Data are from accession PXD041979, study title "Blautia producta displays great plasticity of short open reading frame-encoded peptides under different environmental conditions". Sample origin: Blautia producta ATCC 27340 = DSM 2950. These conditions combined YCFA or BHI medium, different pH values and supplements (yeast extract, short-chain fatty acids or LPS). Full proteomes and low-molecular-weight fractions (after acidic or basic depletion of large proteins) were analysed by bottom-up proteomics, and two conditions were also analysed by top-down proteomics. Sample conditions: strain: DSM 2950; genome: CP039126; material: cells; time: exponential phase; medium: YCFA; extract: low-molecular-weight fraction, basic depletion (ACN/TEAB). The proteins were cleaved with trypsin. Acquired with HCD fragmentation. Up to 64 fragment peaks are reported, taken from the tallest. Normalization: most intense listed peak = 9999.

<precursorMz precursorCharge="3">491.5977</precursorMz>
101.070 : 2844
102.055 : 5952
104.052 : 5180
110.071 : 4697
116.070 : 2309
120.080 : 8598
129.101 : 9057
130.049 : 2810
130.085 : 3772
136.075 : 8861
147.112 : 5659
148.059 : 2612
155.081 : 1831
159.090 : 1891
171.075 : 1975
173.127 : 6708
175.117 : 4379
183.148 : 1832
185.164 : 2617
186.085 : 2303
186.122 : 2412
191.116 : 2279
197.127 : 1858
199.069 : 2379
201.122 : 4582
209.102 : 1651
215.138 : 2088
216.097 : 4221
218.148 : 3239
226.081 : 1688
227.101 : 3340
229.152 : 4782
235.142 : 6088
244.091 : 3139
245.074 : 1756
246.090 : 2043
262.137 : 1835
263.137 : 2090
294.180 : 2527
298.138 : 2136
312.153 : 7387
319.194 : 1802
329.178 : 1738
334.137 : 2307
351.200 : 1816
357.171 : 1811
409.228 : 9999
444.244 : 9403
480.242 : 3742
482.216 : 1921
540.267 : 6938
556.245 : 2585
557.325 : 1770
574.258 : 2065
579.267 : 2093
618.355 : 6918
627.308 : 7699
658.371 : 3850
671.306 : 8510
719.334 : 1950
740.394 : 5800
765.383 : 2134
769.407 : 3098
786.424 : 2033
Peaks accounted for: 147.112: y(1)+ +K; 218.148: y(2)+ +A; 444.244: y(4)+ +PE; 557.325: y(5)+ +L; 658.371: y(6)+ +T; 786.424: y(7)+ +Q; 246.090: b(2)+ +MN; 574.258: b(6)+; 129.101: y(1)-H2O+; 130.085: y(1)-NH3+; 201.122: y(2)-NH3+; 329.178: y(3)-H2O+; 769.407: y(7)-NH3+; 556.245: b(6)-H2O+; 298.138: PEA internal; 101.070: Imm-Q; 102.055: Imm-E; 104.052: Imm-M
Peptide call: MNASVAIQTLPEAK [99%]
Mods: none
Theoretical neutral mass: 1471.7705 Da
Precursor mass error: +0.5 ppm
Share of listed intensity explained: 29%
From protein: Thiamine-binding protein (GXM18_06585, A0ABX6J8Q8)
Protein positions: 1-14
Observed mass: 1471.771 Da